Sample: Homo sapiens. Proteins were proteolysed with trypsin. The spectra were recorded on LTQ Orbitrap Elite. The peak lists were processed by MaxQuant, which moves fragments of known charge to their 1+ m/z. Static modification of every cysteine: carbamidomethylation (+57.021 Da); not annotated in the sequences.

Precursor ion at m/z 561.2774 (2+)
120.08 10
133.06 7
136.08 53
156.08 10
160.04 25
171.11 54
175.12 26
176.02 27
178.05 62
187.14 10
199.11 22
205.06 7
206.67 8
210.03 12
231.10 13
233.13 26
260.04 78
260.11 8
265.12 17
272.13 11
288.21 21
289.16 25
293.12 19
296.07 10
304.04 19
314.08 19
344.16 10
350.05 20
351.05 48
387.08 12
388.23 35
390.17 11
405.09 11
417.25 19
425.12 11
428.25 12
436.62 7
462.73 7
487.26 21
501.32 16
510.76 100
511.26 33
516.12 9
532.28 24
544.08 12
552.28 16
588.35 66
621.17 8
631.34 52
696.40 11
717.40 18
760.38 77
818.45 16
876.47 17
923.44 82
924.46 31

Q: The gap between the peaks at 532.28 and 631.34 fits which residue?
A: The peaks are 99.06 apart, matching valine (V) with residue mass 99.07.

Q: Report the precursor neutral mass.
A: Multiplying (m/z − 1.00728) by 2 gives a neutral mass of 1120.540 Da.

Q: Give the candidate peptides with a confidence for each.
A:
* TPYEVDELR, 0.99

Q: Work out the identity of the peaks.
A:
- 136.08: imm Y
- 171.11: a_2
- 175.12: y_1
- 199.11: b_2
- 288.21: y_2
- 344.16: b_3-H2O
- 390.17: PYE internal
- 417.25: y_3
- 510.76: y_8++
- 532.28: y_4
- 552.28: prec-H2O++
- 631.34: y_5
- 760.38: y_6
- 923.44: y_7

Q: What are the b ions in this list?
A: b2.

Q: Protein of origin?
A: Probable ATP-dependent RNA helicase DDX17 (DDX17, Q92841), residues 145 to 153.